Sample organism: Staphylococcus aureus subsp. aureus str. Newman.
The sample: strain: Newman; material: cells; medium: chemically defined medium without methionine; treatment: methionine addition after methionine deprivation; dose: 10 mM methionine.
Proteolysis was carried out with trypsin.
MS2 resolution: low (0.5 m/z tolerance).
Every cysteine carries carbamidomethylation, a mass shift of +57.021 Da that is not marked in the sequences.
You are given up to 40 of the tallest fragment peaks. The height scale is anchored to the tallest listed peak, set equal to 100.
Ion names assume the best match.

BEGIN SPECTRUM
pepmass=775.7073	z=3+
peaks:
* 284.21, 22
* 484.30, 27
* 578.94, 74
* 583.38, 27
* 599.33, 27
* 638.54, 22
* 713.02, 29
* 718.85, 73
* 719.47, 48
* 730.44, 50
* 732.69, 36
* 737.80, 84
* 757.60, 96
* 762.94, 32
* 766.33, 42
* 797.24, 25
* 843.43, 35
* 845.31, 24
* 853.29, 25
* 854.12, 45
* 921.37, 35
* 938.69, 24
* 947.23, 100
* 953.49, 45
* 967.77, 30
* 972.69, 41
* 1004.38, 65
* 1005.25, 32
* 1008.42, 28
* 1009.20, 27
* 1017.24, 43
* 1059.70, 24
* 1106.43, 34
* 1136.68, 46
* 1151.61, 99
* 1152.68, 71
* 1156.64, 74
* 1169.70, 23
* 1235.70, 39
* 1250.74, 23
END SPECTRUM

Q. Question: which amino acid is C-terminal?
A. It is arginine (R).

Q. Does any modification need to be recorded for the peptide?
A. Yes: a heavy SILAC label on K8 and a heavy SILAC label on R19.

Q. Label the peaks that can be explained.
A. 484.30 = y4, 578.94 = y10 2+, 599.33 = y5, 638.54 = y11-H2O 2+, 719.47 = y17 3+, 730.44 = y6, 797.24 = y13 2+, 843.43 = y7, 845.31 = y14-H2O 2+ or y14-NH3 2+, 854.12 = y14 2+, 921.37 = b15 2+, 947.23 = y15 2+, 972.69 = y8, 1004.38 = y16 2+, 1059.70 = y9, 1106.43 = y18 2+, 1156.64 = y10, 1169.70 = b9

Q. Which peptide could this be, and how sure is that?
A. LGFDWNYK(+8)HPSEIMDEVAR(+10) (very high, 99%)

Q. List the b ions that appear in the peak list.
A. b9 and b15.

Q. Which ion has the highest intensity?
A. m/z 947.23 is assigned as y15 2+, that is, the last 15 residues (WNYKHPSEIMDEVAR), charge 2+.